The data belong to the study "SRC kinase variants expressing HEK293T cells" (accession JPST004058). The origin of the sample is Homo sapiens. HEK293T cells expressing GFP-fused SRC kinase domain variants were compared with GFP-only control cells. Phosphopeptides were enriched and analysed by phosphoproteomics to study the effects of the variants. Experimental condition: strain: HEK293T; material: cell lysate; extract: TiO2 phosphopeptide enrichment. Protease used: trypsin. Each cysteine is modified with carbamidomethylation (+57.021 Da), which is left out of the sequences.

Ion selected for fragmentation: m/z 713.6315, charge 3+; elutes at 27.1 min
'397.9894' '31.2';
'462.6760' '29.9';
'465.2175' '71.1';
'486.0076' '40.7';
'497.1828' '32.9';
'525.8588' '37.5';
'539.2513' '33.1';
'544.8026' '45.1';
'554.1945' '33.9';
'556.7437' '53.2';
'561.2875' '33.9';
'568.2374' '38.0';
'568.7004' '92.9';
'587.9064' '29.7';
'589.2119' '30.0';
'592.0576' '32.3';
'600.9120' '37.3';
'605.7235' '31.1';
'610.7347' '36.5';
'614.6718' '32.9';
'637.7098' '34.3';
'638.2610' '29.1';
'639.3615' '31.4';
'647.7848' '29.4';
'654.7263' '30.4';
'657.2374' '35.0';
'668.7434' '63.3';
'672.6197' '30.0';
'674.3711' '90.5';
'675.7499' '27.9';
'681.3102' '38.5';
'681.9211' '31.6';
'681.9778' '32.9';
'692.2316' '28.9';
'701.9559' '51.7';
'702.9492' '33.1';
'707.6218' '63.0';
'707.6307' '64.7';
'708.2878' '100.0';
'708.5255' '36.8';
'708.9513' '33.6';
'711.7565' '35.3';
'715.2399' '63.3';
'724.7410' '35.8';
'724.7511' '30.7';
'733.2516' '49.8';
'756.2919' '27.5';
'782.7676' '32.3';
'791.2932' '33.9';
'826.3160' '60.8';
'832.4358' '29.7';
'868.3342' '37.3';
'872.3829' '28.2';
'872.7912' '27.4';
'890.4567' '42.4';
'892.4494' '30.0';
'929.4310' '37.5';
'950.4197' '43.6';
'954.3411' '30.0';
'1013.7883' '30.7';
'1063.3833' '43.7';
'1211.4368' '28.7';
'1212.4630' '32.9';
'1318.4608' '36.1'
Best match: LDQANHS(ph)CENSELADLDK (confidence 55%); else LDQANHSCENS(ph)ELADLDK (confidence 5%)
These differ only in where the modification sits.
Neutral mass: 2137.873 Da
Interpreted peaks under the best match:
ion	m/z
y5	561.2875
b11^2	668.7434
y6	674.3711
p-H2O^3	707.6218
b12-NH3^2	724.7410
b12^2	733.2516
y8	890.4567
b11-H2O	1318.4608